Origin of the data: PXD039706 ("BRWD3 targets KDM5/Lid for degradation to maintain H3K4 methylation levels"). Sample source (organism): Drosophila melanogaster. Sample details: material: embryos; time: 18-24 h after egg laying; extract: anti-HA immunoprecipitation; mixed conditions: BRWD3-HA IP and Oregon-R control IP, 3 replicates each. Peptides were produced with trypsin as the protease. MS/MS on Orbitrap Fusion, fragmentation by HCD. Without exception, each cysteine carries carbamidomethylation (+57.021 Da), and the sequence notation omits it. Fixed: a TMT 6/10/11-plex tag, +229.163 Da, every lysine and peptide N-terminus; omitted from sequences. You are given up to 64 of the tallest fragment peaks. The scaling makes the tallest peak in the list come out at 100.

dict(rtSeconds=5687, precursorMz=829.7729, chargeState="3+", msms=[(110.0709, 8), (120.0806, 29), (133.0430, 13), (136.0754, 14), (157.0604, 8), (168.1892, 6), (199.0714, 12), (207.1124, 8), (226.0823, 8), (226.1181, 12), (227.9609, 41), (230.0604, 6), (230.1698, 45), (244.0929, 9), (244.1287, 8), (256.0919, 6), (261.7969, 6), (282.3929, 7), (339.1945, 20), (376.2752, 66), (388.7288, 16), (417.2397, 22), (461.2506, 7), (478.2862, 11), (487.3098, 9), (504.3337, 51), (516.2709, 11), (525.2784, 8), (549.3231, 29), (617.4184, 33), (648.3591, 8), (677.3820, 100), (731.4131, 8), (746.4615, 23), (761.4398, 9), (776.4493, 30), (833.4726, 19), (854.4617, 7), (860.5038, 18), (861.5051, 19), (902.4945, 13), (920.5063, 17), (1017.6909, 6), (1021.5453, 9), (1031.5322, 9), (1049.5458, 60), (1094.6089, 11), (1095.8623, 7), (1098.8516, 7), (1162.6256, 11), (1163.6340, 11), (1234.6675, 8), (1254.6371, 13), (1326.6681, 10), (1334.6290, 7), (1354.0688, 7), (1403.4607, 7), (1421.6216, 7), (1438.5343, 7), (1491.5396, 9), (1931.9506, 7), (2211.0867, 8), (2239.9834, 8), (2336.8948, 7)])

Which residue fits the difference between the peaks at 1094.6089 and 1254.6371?
The observed gap, 160.0282, agrees with the residue mass of cysteine (C) with carbamidomethylation, 160.0306.

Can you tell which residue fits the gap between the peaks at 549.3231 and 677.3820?
The peaks are 128.0589 apart, matching glutamine (Q) with residue mass 128.0586.

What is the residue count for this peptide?
A total of 18 residues.

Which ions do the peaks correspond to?
m/z 677.3820: b4
m/z 376.2752: y1
m/z 1049.5458: b8
m/z 504.3337: y2
m/z 230.1698: intact tag
m/z 617.4184: y3
m/z 776.4493: b5
m/z 120.0806: imm F
m/z 549.3231: b3
m/z 746.4615: y4
m/z 833.4726: b6
m/z 861.5051: y5 isotope
m/z 860.5038: y5
m/z 920.5063: b7
m/z 133.0430: imm C(cam)
m/z 902.4945: b7-H2O
m/z 1254.6371: y8
m/z 226.1181: int VGS-H2O
m/z 1163.6340: b9 isotope
m/z 1094.6089: y7
m/z 478.2862: b2
m/z 1162.6256: b9
m/z 487.3098: y2-NH3
m/z 1031.5322: b8-H2O
m/z 244.0929: int NE
m/z 1021.5453: a8
m/z 244.1287: int VGS
m/z 226.0823: int NE-H2O

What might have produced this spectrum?
TFAQVGSELACSFNELQK
ID confidence: 99%

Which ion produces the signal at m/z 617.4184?
The ion y3 gives the peak at m/z 617.4184; it corresponds to the last 3 residues (LQK), charge 1+.